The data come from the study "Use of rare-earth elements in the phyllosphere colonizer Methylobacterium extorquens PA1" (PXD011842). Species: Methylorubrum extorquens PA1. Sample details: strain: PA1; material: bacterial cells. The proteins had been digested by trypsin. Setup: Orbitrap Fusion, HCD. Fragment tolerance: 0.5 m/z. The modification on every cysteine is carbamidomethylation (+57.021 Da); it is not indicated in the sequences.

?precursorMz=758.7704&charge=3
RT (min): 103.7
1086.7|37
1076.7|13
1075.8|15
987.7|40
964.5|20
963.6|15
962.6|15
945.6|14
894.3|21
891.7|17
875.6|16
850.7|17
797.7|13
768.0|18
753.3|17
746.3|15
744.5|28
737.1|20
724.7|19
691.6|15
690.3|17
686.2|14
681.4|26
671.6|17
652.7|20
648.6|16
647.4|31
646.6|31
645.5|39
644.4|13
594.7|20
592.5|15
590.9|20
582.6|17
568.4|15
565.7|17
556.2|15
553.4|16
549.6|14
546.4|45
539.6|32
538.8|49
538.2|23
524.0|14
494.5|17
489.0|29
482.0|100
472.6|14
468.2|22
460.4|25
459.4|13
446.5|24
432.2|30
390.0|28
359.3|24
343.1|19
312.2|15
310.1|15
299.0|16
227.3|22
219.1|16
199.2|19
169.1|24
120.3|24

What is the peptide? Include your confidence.
VRPEAAGPLALIVNEVVSNAVR
Probability: 0.99

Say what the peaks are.
| m/z | ion |
|---|---|
| 390.0 | b8++ |
| 446.5 | b9++ |
| 459.4 | y4+ |
| 482.0 | b10++ |
| 494.5 | y9++ |
| 538.8 | b11++ |
| 546.4 | y5+ |
| 553.4 | b5+ |
| 644.4 | b13++ |
| 645.5 | y6+ |
| 681.4 | b7+ |
| 744.5 | y7+ |
| 797.7 | y15++ |
| 891.7 | b9+ |
| 945.6 | b10-NH3+ |
| 962.6 | b10+ |
| 987.7 | y9+ |
| 1075.8 | b11+ |
| 1076.7 | b11+ isotope |
| 1086.7 | y10+ |

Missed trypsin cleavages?
No, none.

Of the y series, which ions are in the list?
y4, y5, y6, y7, y9, y10 and y15.

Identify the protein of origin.
PAS domain-containing protein (KEC54_18075, A0AAX3WCX0), residues 254 to 275 (other genes whose proteins hold it: 2).

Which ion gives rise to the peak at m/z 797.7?
m/z 797.7 = y15++; the last 15 residues (PLALIVNEVVSNAVR), charge 2+.